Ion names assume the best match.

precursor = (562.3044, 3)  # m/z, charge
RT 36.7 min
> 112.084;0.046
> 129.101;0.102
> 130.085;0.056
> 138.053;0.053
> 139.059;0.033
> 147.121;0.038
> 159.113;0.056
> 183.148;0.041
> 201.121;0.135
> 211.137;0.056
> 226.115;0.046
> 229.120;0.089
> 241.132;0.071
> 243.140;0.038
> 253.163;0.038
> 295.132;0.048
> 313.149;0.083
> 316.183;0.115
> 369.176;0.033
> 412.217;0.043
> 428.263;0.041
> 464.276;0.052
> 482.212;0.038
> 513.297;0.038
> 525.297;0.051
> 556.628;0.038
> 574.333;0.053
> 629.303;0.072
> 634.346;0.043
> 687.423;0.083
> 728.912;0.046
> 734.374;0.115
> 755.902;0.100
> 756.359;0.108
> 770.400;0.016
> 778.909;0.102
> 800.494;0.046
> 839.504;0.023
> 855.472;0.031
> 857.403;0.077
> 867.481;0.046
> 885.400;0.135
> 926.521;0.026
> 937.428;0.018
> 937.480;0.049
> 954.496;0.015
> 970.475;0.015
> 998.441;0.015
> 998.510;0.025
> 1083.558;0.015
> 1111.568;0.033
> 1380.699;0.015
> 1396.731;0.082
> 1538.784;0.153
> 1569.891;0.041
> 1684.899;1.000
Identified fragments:
mz,ion
129.101,y1-H2O+
130.085,y1-NH3+
201.121,a2+
229.120,b2+
313.149,b6-NH3++
513.297,y9-H2O++
556.628,precursor-NH3+++
574.333,y5+
634.346,b11++
687.423,y6+
734.374,b13++
756.359,b7+
800.494,y7+
885.400,b8+
1083.558,y10-NH3+
1111.568,b10+
1396.731,b12+
1538.784,b14+
1569.891,y14+
1684.899,precursor+
Putative IDs:
- DLAREGNEIIREAAK	confident
Mods: none
Formula: C70H121N23O25
Calculated monoisotopic mass: 1683.8904 Da
Precursor error: +0.6 ppm
Bond coverage: 10 of 14
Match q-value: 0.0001
Measured neutral mass: 1683.891 Da
Residues the ladder does not order: A3-N7

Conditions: Phosphopeptide analysis by LC-MS/MS on a TripleTOF 5600; identification with Mascot and label-free quantification with Skyline. Experimental condition: organism: Physcomitrella patens. Proteins were cut into peptides with trypsin. The spectra were recorded on TripleTOF 5600.